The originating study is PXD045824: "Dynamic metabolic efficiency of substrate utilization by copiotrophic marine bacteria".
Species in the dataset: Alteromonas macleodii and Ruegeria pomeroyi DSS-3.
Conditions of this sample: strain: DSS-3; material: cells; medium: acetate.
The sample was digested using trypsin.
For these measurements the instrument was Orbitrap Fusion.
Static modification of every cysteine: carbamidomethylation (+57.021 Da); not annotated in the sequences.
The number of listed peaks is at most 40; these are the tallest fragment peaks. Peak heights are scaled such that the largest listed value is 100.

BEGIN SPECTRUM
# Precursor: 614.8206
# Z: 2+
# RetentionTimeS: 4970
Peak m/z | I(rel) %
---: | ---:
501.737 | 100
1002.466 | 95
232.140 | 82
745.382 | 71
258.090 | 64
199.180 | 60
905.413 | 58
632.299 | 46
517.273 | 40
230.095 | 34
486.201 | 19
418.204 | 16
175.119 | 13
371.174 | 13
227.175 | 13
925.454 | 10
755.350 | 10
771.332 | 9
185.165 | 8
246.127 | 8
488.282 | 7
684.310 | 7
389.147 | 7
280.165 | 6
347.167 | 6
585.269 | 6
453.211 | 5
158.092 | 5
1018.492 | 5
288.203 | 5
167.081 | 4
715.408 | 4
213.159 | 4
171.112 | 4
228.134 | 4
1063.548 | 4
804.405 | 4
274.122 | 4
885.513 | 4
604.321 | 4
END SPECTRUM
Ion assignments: 175.119 y1, 232.140 y2, 347.167 y3, 418.204 y4, 517.273 y5, 632.299 y6, 745.382 y7, 905.413 y8, 453.211 y8++, 1002.466 y9, 501.737 y9++, 227.175 b2, 158.092 y1-NH3, 199.180 a2, 171.112 VA internal, 230.095 PC-CO internal, 246.127 CL-CO internal, 258.090 PC internal, 274.122 CL internal, 371.174 IPC internal, 389.147 CLD internal, 486.201 PCLD internal, 585.269 PCLDV internal
ID: IIPCLDVADGR
Probability: 0.99
Alternative assignments: none
Calculated monoisotopic mass: 1227.6282 Da
Precursor error: -1.2 ppm
Explained intensity: 88%
Backbone bonds with an ion: 9 of 10
Observed mass: 1227.627 Da
Order taken from the database: none